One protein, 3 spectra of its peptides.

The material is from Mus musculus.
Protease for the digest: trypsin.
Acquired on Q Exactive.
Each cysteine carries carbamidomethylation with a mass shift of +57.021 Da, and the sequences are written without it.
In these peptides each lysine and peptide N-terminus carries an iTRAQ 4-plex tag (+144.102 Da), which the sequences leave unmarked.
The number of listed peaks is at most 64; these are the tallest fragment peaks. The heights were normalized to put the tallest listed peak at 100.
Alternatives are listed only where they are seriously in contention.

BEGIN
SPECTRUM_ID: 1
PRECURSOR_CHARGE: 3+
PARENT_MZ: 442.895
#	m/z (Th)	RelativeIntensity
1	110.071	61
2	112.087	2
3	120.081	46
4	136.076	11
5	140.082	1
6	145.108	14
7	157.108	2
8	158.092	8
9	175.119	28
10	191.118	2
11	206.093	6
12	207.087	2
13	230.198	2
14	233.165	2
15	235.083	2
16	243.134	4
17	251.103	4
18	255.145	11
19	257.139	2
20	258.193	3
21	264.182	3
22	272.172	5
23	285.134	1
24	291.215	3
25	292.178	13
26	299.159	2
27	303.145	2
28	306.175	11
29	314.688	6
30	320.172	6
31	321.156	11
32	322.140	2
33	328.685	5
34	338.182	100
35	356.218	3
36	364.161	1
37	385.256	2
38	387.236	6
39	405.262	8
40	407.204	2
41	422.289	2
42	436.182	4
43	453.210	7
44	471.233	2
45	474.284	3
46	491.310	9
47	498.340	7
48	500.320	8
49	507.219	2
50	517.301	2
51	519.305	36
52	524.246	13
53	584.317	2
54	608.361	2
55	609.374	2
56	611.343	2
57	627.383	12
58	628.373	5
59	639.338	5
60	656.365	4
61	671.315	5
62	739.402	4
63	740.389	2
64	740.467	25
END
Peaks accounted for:
| m/z | ion |
|---|---|
| 110.071 | immonium H |
| 112.087 | immonium R-NH3 |
| 120.081 | immonium F |
| 136.076 | immonium Y |
| 145.108 | cleaved tag |
| 157.108 | y1-H2O |
| 158.092 | y1-NH3 |
| 175.119 | y1 |
| 257.139 | internal HF-CO |
| 264.182 | a1 |
| 285.134 | internal HF |
| 292.178 | b1 |
| 320.172 | b4-NH3++ |
| 321.156 | y2-NH3 |
| 328.685 | b4++ |
| 338.182 | y2 |
| 405.262 | b2 |
| 436.182 | y3-NH3 |
| 453.210 | y3 |
| 491.310 | a3 |
| 507.219 | y4-NH3 |
| 519.305 | b3 |
| 524.246 | y4 |
| 628.373 | a4 |
| 639.338 | b4-NH3 |
| 656.365 | b4 |
| 671.315 | y5 |
Assignment: FLNHFAN(deam)YR, probability 99%

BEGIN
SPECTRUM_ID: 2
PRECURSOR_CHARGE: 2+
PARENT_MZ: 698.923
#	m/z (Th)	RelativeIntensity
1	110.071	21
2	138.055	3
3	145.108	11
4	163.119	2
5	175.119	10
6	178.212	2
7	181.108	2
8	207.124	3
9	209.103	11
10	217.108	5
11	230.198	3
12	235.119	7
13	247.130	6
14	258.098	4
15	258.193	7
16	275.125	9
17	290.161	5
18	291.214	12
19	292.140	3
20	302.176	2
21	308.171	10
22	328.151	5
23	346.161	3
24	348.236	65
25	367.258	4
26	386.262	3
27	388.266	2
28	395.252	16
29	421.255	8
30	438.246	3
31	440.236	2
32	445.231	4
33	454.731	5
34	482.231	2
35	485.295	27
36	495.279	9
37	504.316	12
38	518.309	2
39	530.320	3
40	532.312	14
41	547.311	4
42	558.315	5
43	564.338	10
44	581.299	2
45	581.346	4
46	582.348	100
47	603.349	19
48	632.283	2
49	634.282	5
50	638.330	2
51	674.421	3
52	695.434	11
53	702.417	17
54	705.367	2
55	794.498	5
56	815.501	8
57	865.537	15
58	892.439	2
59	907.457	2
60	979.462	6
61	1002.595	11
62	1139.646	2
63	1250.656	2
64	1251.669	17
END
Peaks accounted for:
| m/z | ion |
|---|---|
| 110.071 | immonium H |
| 145.108 | cleaved tag |
| 181.108 | internal HA-CO |
| 207.124 | internal PH-CO |
| 209.103 | internal HA |
| 230.198 | a1 |
| 235.119 | internal PH |
| 247.130 | internal HH-CO |
| 258.193 | b1 |
| 275.125 | internal HH |
| 291.214 | y1 |
| 292.140 | internal PHG |
| 308.171 | internal HAV |
| 346.161 | internal HHA |
| 348.236 | y2 |
| 367.258 | a2 |
| 395.252 | b2 |
| 421.255 | internal HAVI |
| 445.231 | internal HHAV |
| 485.295 | y3 |
| 504.316 | a3 |
| 532.312 | b3 |
| 564.338 | y4-H2O |
| 582.348 | y4 |
| 603.349 | b4 |
| 674.421 | a5 |
| 695.434 | y5 |
| 702.417 | b5 |
| 794.498 | y6 |
| 815.501 | b6 |
| 865.537 | y7 |
| 1002.595 | y8 |
| 1139.646 | y9 |
Assignment: LHHAVIPHGK, probability 99%

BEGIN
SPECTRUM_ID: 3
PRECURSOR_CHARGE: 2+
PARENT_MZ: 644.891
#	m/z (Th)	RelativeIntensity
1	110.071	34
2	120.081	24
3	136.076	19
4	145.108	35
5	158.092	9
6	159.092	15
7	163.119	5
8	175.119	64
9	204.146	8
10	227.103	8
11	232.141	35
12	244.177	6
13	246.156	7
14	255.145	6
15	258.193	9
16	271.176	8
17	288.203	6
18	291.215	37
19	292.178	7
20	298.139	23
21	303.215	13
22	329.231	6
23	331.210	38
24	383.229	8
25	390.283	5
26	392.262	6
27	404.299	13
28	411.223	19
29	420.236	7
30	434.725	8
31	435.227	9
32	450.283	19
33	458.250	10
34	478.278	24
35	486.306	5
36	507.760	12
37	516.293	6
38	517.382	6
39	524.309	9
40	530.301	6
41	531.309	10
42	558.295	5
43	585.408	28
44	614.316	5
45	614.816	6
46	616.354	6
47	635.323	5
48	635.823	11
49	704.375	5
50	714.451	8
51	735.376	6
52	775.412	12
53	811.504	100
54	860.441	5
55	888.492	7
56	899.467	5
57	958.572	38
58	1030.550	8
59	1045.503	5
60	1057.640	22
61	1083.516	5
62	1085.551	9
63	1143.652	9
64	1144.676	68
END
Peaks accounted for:
| m/z | ion |
|---|---|
| 120.081 | immonium F |
| 145.108 | cleaved tag |
| 158.092 | y1-NH3 |
| 175.119 | y1 |
| 204.146 | a1 |
| 227.103 | internal PE |
| 232.141 | b1 |
| 271.176 | y2-NH3 |
| 288.203 | y2 |
| 298.139 | internal PEA |
| 303.215 | a2 |
| 331.210 | b2 |
| 411.223 | internal PEAI |
| 450.283 | a3 |
| 478.278 | b3 |
| 524.309 | internal PEAII |
| 585.408 | y5 |
| 704.375 | b5 |
| 714.451 | y6 |
| 775.412 | b6 |
| 811.504 | y7 |
| 888.492 | b7 |
| 958.572 | y8 |
| 1057.640 | y9 |
Assignment: SVFPEAIIIR, probability 99%

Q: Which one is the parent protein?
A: NADH dehydrogenase [ubiquinone] 1 alpha subcomplex subunit 9, mitochondrial (Ndufa9, Q9DC69).

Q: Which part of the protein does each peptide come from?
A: LHHAVIPHGK (36-45), SVFPEAIIIR (193-202), FLNHFANYR (213-221).

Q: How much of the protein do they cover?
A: Sequence coverage: 29/377 residues, 8%.